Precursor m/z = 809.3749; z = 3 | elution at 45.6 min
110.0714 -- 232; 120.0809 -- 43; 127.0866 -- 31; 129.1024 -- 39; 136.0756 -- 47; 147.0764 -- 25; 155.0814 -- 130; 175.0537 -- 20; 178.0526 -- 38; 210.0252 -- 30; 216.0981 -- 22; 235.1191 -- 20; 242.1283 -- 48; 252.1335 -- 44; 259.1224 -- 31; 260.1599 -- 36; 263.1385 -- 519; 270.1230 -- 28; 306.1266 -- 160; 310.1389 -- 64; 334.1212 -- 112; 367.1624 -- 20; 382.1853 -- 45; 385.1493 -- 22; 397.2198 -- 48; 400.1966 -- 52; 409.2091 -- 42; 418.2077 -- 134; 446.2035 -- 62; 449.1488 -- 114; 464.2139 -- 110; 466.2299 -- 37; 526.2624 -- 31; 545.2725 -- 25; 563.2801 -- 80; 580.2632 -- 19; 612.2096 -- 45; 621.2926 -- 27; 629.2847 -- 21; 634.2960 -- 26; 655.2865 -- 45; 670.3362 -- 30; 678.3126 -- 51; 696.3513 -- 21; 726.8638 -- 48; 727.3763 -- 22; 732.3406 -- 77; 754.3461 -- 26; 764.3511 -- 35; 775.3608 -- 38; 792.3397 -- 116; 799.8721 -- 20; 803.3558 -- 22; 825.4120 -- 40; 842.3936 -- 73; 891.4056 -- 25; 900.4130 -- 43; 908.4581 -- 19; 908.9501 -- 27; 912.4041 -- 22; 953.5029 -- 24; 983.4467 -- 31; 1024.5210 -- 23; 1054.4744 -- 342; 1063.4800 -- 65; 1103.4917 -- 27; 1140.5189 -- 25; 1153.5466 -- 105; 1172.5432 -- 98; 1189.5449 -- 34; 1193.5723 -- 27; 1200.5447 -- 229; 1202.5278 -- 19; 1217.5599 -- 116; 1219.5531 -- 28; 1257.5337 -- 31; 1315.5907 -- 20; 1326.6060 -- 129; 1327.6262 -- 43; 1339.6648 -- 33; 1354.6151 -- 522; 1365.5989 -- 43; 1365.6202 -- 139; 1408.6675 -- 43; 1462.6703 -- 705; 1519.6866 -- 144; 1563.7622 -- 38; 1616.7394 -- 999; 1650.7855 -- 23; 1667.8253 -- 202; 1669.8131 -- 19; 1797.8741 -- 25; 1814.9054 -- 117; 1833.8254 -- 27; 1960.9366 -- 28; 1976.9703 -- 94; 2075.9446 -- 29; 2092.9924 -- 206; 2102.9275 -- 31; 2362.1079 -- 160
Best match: M(ox)WDYFSQLSNNAKEAVEHLQ, high, 98%
Mods: oxidation on M1
Elemental formula: C107H156N28O35S
Theoretical neutral mass: 2425.1009 Da
Mass error: +0.8 ppm
Intensity explained: 22%
Backbone bonds with an ion: 11 of 19
Protein match: Apolipoprotein A-IV (APOA4, P06727)
Position in protein: 31-50
Precursor neutral mass: 2425.103 Da
Stretches of unproven order: M1-W2, S6-L8, S9-A12, E14-V16
Assignments: immonium H = 110.0714, immonium F = 120.0809, immonium Y = 136.0756, y1 = 147.0764, y2 = 260.1599, b2-CH4SO = 270.1230, a2 = 306.1266, b2 = 334.1212, b3-CH4SO = 385.1493, y3 = 397.2198, b3 = 449.1488, y4 = 526.2624, b4 = 612.2096, y12 2+ = 670.3362, b13-H2O 2+ = 792.3397, y7 = 825.4120, y8 = 953.5029, b19 2+ = 1140.5189, y12 = 1339.6648, y14-NH3 = 1563.7622, y15 = 1667.8253, y16-NH3 = 1797.8741, y16 = 1814.9054, y17-NH3 = 1960.9366, y18-NH3 = 2075.9446, y18 = 2092.9924

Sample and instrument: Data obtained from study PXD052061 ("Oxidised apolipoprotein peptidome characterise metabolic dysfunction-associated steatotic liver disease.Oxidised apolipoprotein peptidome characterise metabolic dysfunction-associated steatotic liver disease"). Sample: Homo sapiens. Experimental condition: material: serum. There was no protease digestion in this experiment. Run on Q Exactive.